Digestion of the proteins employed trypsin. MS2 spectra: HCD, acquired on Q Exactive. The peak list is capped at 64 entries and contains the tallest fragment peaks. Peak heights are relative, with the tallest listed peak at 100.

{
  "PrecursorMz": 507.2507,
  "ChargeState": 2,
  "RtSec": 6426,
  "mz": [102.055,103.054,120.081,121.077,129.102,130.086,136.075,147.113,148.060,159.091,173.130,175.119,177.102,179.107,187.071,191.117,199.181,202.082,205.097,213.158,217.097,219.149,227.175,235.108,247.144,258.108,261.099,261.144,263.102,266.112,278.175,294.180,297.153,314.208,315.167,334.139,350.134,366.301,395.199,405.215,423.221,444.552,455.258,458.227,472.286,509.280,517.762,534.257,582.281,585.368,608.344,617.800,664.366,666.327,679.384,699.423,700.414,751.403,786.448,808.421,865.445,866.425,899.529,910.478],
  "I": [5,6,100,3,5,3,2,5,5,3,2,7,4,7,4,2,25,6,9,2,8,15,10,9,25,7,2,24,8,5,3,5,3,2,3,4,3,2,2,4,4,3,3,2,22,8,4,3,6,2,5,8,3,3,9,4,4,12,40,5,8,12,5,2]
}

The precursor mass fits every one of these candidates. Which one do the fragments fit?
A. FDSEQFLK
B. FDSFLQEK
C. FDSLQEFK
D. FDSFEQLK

Which one? C, FDSLQEFK. Matching the b and y ions to the spectrum gives 6 for A, 6 for B, 8 for C and 6 for D.

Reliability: 99%
Peaks accounted for: 102.055 = imm. E, 120.081 = imm. F, 129.102 = y1-H2O, 130.086 = y1-NH3, 147.113 = y1, 235.108 = a2, 263.102 = b2, 294.180 = y2, 350.134 = b3, 405.215 = y3-H2O, 423.221 = y3, 458.227 = internal-SLQE, 534.257 = y4-NH3, 664.366 = y5, 751.403 = y6, 866.425 = y7